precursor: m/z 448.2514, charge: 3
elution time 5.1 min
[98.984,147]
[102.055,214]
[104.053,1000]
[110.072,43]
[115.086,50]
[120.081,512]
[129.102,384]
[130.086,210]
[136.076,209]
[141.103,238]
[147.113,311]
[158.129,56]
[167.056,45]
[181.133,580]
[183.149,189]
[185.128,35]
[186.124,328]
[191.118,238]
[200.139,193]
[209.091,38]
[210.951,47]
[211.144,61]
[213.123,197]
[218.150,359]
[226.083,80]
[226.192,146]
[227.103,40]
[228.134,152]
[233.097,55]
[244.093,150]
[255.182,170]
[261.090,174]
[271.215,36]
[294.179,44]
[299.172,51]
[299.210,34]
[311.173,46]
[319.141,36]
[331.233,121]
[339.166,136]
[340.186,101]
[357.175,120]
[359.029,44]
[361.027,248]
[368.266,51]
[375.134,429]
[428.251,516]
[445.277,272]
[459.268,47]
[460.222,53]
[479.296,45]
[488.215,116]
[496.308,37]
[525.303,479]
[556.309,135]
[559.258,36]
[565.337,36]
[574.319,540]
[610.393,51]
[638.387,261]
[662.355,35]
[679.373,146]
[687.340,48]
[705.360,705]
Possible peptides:
- [+57.0215]-KIEPIMENLAK (likely)
- K[+57.0215]IEPIMENLAK (long shot)
Too few site-determining ions to place the modification firmly.
Neutral mass: 1341.732 Da
Fragment matches for the first candidate: E immonium (102.055); M immonium (104.053); y1-H2O (129.102); y1-NH3 (130.086); b2-H2O++ (141.103); y1 (147.113); a1 (158.129); PI-CO internal (183.149); LA internal (185.128); b1 (186.124); y2-H2O (200.139); EP-H2O internal (209.091); PI internal (211.144); y2 (218.150); EN-H2O internal (226.083); EP internal (227.103); NL internal (228.134); ME-CO internal (233.097); EN internal (244.093); ME internal (261.090); a2 (271.215); NLA internal (299.172); b2 (299.210); y3 (331.233); ENL-H2O internal (339.166); IEP internal (340.186); ENL internal (357.175); MEN internal (375.134); b3 (428.251); y4 (445.277); IMEN internal (488.215); b4 (525.303); y5-H2O (556.309); y5 (574.319); a5 (610.393); b5 (638.387); y6 (705.360)

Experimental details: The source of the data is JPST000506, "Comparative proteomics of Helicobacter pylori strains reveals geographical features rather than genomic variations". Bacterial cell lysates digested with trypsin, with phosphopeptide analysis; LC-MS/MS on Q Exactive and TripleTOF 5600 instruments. The sample: organism: Helicobacter pylori. The protein sample was treated with trypsin for digestion.